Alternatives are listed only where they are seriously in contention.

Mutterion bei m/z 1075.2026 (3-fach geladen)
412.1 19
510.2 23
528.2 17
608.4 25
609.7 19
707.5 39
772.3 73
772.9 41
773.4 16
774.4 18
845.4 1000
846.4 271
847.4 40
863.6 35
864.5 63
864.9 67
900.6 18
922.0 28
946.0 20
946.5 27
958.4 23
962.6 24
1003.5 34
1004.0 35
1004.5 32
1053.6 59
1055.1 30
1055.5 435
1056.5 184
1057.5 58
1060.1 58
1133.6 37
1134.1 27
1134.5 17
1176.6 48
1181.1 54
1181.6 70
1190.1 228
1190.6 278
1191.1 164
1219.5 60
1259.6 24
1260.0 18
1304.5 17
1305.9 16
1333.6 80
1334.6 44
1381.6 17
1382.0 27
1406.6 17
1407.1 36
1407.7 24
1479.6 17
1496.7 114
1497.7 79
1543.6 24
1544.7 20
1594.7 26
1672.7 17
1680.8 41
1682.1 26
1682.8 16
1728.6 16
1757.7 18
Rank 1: KLGIPVVGVVDSNCDPSPIDYPIPGNDDATR (very likely, 90%)
Monoisotopic mass: 3222.5867 Da
Matched intensity: 67%
Cleavages seen: 13 of 30
Neutral mass: 3222.586 Da
Order not fixed by the main ion series: K1-I4, P5-V6, G8-V9, D11-C14, P16-S17, P18-I19, P24-R31
Ions assigned:
608.4 b6
707.5 b7
772.3 y14 2+
845.4 y8
846.4 y8 isotope
863.6 b9
864.9 y16 2+
922.0 y17 2+
946.0 b19 2+
958.4 y9
962.6 b10
1003.5 b20 2+
1055.5 y10
1056.5 y10 isotope
1133.6 b22 2+
1190.6 b23 2+
1259.6 y24 2+
1333.6 y12
1334.6 y12 isotope
1407.1 y27 2+
1496.7 b15
1497.7 b15 isotope
1543.6 y14
1544.7 y14 isotope
1680.8 b17

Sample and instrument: Organism of origin: Acidithiobacillus caldus. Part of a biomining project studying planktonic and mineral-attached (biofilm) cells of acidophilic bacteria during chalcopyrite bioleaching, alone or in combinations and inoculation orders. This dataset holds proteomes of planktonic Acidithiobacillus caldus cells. Experimental condition: material: planktonic cells. Proteolysis was carried out with trypsin. Run on LTQ Orbitrap Elite. Expect fragment mass errors of up to 0.5 m/z.